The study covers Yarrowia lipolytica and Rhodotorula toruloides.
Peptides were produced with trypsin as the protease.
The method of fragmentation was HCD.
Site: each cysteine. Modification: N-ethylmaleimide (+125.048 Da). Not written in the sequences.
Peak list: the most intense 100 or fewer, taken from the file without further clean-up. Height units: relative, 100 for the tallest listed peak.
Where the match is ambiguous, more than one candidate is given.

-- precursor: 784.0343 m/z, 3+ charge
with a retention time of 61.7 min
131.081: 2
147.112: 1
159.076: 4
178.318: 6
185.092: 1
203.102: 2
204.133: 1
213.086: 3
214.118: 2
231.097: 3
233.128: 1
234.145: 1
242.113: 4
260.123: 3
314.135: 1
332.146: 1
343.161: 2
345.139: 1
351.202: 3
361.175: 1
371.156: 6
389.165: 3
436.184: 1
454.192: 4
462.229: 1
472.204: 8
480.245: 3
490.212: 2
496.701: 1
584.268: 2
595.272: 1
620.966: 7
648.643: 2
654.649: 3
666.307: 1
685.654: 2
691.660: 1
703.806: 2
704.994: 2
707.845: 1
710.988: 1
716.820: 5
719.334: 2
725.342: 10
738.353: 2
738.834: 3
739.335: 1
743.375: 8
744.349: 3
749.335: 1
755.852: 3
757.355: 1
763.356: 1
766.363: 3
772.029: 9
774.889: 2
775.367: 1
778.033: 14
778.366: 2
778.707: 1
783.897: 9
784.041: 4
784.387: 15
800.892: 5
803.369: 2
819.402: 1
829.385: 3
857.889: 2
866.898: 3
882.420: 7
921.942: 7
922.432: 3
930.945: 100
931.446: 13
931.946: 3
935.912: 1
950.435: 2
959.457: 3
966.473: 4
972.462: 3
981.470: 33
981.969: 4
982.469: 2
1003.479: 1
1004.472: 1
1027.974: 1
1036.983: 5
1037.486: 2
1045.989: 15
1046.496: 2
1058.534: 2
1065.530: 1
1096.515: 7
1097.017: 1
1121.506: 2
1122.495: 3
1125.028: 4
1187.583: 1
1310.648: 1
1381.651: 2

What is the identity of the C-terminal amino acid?
Lysine (K).

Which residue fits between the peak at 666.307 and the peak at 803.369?
The gap is 137.062, which matches histidine (H), residue mass 137.059.

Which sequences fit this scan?
TGTETPYDANIIRDHADEFGK (confident, 99%)

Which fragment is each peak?
131.081 → a2
147.112 → y1
159.076 → b2
203.102 → int(TE-CO)
204.133 → y2
213.086 → int(TE-H2O)
231.097 → int(TE)
242.113 → b3-H2O
260.123 → b3
314.135 → int(TET-H2O)
332.146 → int(TET)
351.202 → y3
371.156 → b4-H2O
389.165 → b4
462.229 → y4-H2O
472.204 → b5-H2O
480.245 → y4
490.212 → b5
595.272 → y5
666.307 → y6
743.375 → y13(2+)
778.033 → precursor-H2O(3+)
778.366 → precursor-H2O(3+)+i
778.707 → precursor-H2O(3+)+2i
800.892 → y14(2+)
803.369 → y7
882.420 → y15(2+)
921.942 → y16-H2O(2+)
922.432 → y16-NH3(2+)
930.945 → y16(2+)
931.446 → y16(2+)+i
931.946 → y16(2+)+2i
972.462 → y17-H2O(2+)
981.470 → y17(2+)
981.969 → y17(2+)+i
982.469 → y17(2+)+2i
1036.983 → y18-H2O(2+)
1037.486 → y18-H2O(2+)+i
1045.989 → y18(2+)
1046.496 → y18(2+)+i
1096.515 → y19(2+)
1097.017 → y19(2+)+i
1125.028 → y20(2+)
1187.583 → y10